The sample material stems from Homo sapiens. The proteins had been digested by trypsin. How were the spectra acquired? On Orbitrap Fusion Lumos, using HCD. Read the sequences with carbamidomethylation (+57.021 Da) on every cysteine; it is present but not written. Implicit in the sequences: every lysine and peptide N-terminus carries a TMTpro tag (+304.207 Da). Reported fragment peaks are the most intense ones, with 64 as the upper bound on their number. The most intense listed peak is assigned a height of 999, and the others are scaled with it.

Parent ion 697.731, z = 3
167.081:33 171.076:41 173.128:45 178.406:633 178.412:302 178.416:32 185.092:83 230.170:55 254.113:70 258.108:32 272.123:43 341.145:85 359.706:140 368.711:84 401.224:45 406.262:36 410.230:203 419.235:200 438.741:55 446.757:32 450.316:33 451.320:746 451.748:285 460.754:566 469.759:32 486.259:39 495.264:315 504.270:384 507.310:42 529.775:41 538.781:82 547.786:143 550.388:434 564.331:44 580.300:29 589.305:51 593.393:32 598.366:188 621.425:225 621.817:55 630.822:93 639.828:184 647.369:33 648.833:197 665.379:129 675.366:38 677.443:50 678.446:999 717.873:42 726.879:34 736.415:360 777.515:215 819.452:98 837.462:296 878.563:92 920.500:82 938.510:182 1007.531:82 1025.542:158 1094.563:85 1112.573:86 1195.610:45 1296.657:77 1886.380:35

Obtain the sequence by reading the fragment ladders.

The precursor at m/z 697.731 with charge 3+ has a neutral mass of 2090.171 Da.

In the y series, reading runs from the C-terminus and begins at water plus a proton (19.018):
y1 451.320: +432.302 = K(+304.21)
y2 550.388: +99.068 = V
y3 621.425: +71.037 = A
y4 678.446: +57.021 = G
y5 777.515: +99.069 = V
y6 878.563: +101.048 = T
From the final y ion to the full peptide (MH+): 1212.62 = a gap that this step does not resolve

b series, read from the N-terminus, starting from a proton (1.007):
b1 406.262: +405.255 = T with the terminal +304.21
b2 507.310: +101.048 = T
b3 564.331: +57.021 = G
b4 665.379: +101.048 = T
b5 736.415: +71.036 = A
b6 837.462: +101.047 = T
b7 938.510: +101.048 = T
b8 1025.542: +87.032 = S
b9 1112.573: +87.031 = S

From b 1112.573, y 878.563 and the neutral mass: 101.05 = T

It matches TTGTATTSSTTVGAVK, which is 2090.172 Da by calculation.

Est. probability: 99%
Marked peaks: y(1) 451.320, y(2) 550.388, y(3) 621.425, y(4) 678.446, y(5) 777.515, y(6) 878.563, b(1) 406.262, b(2) 507.310, b(3) 564.331, b(4) 665.379, b(5) 736.415, b(6) 837.462, b(7) 938.510, b(8) 1025.542, b(9) 1112.573, b(4)-H2O 647.369, b(6)-H2O 819.452, b(7)-H2O 920.500, b(8)-H2O 1007.531, b(9)-H2O 1094.563, b(10)-H2O 1195.610, b(11)-H2O 1296.657